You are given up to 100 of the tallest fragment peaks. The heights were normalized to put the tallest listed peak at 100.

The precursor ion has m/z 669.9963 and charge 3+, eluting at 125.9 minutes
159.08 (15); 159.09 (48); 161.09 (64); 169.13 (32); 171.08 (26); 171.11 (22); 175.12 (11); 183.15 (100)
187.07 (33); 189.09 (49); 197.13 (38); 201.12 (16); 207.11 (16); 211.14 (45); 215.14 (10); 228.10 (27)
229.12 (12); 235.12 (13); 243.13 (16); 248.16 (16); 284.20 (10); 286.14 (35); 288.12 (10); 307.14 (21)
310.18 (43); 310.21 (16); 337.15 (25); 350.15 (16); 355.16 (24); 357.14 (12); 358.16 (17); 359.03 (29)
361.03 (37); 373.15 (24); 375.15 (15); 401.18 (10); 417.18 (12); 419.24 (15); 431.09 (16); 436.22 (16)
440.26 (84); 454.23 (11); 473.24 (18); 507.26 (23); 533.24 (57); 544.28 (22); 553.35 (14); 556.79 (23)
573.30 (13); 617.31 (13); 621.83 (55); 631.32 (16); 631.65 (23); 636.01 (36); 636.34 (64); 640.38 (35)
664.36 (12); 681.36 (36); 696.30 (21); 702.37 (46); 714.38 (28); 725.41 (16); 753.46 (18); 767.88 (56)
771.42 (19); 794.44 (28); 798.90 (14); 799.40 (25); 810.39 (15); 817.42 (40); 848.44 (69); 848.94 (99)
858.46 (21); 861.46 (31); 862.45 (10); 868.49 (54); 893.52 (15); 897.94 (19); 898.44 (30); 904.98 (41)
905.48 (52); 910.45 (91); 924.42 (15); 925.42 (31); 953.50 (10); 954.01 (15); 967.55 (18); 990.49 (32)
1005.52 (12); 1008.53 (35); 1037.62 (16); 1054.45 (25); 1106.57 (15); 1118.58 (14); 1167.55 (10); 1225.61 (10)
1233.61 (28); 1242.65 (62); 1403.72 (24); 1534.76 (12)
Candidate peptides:
1) STGEVMGIDKEFGLAYYK	99%
Elemental formula: C91H138N20O29S
Calculated mass: 2006.9659 Da
Mass error: +0.6 ppm
Bond coverage: 12 of 17
Species: Aquifex aeolicus
Stretches of unproven order: S1-T2, G3-E4, G7-I8, G13-L14, Y17-K18
Peak identities: 161.09 a2 | 171.08 b2-H2O | 189.09 b2 | 228.10 b3-H2O | 286.14 internal GEV | 288.12 internal TGE | 310.18 y2 | 357.14 b4-H2O | 375.15 b4 | 417.18 internal GEVM | 473.24 y3 | 544.28 y4 | 617.31 y10²⁺ | 702.37 y12²⁺ | 714.38 y6 | 767.88 y13²⁺ | 817.42 y14²⁺ | 861.46 y7 | 910.45 y16²⁺ | 990.49 y8 | 1118.58 y9 | 1233.61 y10 | 1403.72 y12 | 1534.76 y13
Looks chimeric with: SFTFSPEELGVK [z=2] - 771.42 y7 | 858.46 y8 | 1005.52 y9 | 1106.57 y10

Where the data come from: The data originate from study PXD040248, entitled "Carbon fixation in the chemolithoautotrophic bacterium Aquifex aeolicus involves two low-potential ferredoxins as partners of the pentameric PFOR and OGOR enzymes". The origin of the sample is Aquifex aeolicus. Sample details: strain: VF5; material: cells; medium: SME mineral medium with thiosulfate under H2/CO2; time: late exponential phase; extract: total protein extract (5% SDS), S-Trap digestion. Protein cleavage by trypsin. Peptides were fragmented with HCD and the spectra were recorded on Q Exactive.